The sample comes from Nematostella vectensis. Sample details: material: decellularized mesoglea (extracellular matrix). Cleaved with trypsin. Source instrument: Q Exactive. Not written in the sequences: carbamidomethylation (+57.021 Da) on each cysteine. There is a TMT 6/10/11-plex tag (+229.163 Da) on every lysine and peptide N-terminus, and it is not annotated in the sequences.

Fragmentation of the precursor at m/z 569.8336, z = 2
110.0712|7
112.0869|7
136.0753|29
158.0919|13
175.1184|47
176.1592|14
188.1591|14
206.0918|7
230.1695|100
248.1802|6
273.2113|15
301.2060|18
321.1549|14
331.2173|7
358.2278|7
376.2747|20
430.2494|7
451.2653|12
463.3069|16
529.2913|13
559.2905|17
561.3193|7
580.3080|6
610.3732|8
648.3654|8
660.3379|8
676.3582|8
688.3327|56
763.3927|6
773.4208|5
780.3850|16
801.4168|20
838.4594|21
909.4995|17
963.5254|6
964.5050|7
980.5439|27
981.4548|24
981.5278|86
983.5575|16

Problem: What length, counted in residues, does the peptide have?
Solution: Peptide length = 7 residues.

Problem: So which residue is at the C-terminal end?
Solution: Lysine [K].

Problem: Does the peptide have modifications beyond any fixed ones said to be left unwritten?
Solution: The answer is no.

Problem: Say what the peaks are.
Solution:
376.2747: y1
463.3069: y2
610.3732: y3
838.4594: y6
301.2060: b1
358.2278: b2
529.2913: b4
676.3582: b5
763.3927: b6
273.2113: a1
648.3654: a5
561.3193: prec-NH3(2+)
230.1695: cleaved tag

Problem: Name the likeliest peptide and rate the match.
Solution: AGGNFSK
ID confidence: very high
Runners-up: none

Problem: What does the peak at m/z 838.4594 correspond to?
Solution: The ion at m/z 838.4594 is y6, corresponding to the last 6 residues (GGNFSK), charge 1+.

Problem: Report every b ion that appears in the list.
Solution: b1, b2, b4, b5 and b6.